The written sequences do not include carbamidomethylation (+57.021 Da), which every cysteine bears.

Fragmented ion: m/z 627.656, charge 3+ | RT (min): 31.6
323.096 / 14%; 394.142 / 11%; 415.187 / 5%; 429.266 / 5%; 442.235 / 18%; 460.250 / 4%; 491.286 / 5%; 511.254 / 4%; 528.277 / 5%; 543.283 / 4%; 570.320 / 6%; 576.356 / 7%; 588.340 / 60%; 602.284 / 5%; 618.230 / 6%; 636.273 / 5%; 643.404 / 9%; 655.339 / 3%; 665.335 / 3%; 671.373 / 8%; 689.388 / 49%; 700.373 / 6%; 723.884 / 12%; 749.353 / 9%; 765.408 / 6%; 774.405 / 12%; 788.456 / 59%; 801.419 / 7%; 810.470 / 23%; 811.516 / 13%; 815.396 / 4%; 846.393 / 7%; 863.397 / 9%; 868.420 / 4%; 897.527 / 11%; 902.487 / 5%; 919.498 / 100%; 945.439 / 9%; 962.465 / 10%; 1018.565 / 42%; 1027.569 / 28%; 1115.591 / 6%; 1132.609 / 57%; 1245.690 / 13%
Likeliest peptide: FDATSNLNVMVTPTDKK, firm, 99%
PTMs: none | Elemental formula: C81H133N21O28S | Monoisotopic mass: 1879.9350 Da | Bonds covered: 10 of 16 | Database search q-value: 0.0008 | Neutral mass: 1879.946 Da | Peptide ends: one end was not made by the enzyme
Peaks accounted for: {"415.19": "int. TPTD", "442.24": "int. PTDK", "460.25": "y8++", "491.29": "y4", "588.34": "y5", "636.27": "b6", "671.37": "y6-H2O", "689.39": "y6", "723.88": "y13++", "749.35": "b7", "765.41": "y14-H2O++", "774.41": "y14++", "788.46": "y7", "801.42": "y15-NH3++", "863.40": "b8", "919.50": "y8", "945.44": "b9-NH3", "962.47": "b9", "1018.57": "y9", "1115.59": "y10-NH3", "1132.61": "y10", "1245.69": "y11"}

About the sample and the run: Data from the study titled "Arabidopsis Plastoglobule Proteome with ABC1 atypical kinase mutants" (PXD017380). The sample is from Arabidopsis thaliana. Recorded for this sample: strain: Col-0; time: 2.5 weeks growth; medium: soil, 16 hour photoperiod. The peptides come from proteins digested with trypsin. MS/MS acquired on Q Exactive.